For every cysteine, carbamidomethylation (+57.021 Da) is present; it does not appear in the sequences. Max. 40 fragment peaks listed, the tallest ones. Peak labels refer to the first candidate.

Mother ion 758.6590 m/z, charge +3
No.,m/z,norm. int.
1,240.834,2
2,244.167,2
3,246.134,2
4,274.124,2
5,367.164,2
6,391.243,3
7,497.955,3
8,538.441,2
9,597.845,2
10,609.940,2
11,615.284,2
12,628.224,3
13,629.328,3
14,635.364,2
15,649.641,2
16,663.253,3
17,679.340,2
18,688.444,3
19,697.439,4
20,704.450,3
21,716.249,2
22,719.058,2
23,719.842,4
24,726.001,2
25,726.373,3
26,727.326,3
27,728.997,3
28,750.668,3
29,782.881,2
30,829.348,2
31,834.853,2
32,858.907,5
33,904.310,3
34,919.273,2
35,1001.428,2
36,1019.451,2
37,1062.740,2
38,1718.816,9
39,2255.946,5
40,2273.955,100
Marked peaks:
244.167,y2 +PK
635.364,y5 +PFF
782.881,y14++
1718.816,y16 +PG
274.124,b2 +CL
726.001,precursor-H3PO4+++
Leading candidate: CLS[Phospho]DPGPHPEPGEGEPFFPK (90%)
Modified residues: phosphorylation on S3
Bond coverage: 5 of 19
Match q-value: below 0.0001
Neutral mass: 2272.955 Da

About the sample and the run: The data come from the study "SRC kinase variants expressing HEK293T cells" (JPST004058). The biological material was derived from Homo sapiens. Sample details: strain: HEK293T; material: cell lysate; extract: TiO2 phosphopeptide enrichment. Proteins were cut into peptides with trypsin.